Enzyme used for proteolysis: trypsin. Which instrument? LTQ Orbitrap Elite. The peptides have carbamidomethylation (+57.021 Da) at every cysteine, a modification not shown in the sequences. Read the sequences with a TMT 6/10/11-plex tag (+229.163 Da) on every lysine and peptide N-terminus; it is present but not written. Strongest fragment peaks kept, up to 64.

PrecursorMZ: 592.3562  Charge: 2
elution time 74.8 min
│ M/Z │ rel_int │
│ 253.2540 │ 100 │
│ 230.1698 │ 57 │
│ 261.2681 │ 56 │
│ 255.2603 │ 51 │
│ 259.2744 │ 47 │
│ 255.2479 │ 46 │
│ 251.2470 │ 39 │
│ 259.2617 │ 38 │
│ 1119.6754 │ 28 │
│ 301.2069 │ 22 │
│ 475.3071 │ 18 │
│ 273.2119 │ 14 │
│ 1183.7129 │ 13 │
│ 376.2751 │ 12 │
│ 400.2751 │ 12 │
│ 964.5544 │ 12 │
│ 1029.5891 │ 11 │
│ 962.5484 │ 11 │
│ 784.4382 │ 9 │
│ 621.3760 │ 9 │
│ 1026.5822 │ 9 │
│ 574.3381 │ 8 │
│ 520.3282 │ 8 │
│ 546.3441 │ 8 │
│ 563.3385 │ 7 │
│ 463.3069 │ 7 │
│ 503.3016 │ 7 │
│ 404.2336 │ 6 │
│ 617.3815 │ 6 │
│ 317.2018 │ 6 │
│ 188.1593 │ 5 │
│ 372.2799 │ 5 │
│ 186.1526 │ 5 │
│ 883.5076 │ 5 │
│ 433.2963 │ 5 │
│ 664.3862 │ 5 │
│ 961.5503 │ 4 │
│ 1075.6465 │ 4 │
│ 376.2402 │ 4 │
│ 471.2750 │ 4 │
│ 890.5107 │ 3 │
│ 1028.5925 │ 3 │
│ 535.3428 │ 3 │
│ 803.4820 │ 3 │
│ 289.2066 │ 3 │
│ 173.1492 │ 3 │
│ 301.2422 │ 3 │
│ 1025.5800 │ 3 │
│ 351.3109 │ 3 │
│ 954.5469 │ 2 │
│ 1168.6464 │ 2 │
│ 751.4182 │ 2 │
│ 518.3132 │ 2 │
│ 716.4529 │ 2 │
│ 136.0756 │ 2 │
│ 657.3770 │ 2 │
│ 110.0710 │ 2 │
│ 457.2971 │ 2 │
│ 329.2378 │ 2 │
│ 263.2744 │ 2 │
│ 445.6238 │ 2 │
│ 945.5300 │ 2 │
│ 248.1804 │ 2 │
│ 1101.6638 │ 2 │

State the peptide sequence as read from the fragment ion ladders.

Precursor: m/z 592.3562; charge: 2+; neutral mass: 1182.698 Da.

Starting from water plus a proton (19.018), the y series reads from the C-terminus:
y1 376.2751: +357.2573 = K(+229.16)
y2 433.2963: +57.0212 = G
y3 520.3282: +87.0319 = S
y4 621.3760: +101.0478 = T
y5 784.4382: +163.0622 = Y
y6 883.5076: +99.0694 = V
What is left from the last y ion to MH+: 300.20 = A with the terminal +229.16

The b-ion series, read from the N-terminus, with a start of 1.007 (one proton):
b1 301.2069: +300.1996 = A with the terminal +229.16
b2 400.2751: +99.0682 = V
b3 563.3385: +163.0634 = Y
b4 664.3862: +101.0477 = T
b5 751.4182: +87.0320 = S
MH+ - H2O - last b ion: 414.28 = perhaps G + K(+229.16) (order unknown)

The peptide matched here is AVYTSGK; its mass is calculated as 1182.701 Da.

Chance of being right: 0.99
Peak labels:
ion	m/z
y1	376.2751
y2	433.2963
y3	520.3282
y4	621.3760
y5	784.4382
y6	883.5076
b1	301.2069
b2	400.2751
b3	563.3385
b4	664.3862
b5	751.4182
y3-NH3	503.3016
a1	273.2119
a2	372.2799
a3	535.3428
parent	1183.7129
Imm-Y	136.0756
whole tag	230.1698